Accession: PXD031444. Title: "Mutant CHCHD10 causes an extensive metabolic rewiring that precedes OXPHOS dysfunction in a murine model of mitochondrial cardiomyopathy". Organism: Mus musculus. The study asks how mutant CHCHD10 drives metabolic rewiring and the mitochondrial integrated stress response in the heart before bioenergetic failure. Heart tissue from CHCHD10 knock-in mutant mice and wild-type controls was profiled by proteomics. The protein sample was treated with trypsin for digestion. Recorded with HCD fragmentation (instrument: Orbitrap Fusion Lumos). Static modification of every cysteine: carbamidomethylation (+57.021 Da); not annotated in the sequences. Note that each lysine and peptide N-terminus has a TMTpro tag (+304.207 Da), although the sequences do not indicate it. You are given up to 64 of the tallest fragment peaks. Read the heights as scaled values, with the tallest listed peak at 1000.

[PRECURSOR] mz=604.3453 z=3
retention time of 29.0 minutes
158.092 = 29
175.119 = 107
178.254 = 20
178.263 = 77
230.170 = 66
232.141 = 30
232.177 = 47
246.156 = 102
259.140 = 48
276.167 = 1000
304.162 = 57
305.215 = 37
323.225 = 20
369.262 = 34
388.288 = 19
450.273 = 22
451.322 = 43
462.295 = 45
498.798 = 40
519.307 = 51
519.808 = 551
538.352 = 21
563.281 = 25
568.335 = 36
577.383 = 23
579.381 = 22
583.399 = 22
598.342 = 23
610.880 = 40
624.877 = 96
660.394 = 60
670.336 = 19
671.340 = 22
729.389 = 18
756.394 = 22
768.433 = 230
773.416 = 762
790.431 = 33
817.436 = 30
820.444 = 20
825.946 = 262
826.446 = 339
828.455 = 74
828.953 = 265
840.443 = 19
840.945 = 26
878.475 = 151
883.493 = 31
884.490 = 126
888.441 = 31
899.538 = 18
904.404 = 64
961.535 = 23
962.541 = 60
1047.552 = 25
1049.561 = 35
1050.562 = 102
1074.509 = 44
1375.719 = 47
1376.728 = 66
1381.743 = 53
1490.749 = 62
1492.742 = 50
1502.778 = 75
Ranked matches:
1. KGEDPLATDTR (99%)
PTMs: only the fixed ones | Formula: C65[13C]14H133N17[15N]4O26 | Matched intensity: 53% | Bond coverage: 8 of 10 | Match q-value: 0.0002 | Protein match: Titin (Ttn, A2ASS6) | Protein positions: 21807-21817 | Precursor neutral mass: 1810.014 Da
Interpreted peaks:
276.167	y2
773.416	y7
519.808	b4^2+
768.433	b9^2+
175.119	y1
624.877	b6^2+
660.394	b7^2+
259.140	y2-NH3
462.295	b3^2+
1074.509	y10
305.215	cleaved tag
568.335	b5^2+
369.262	b1^2+
888.441	y8
158.092	y1-NH3
563.281	y5
598.342	p-H2O^3+
756.394	y7-NH3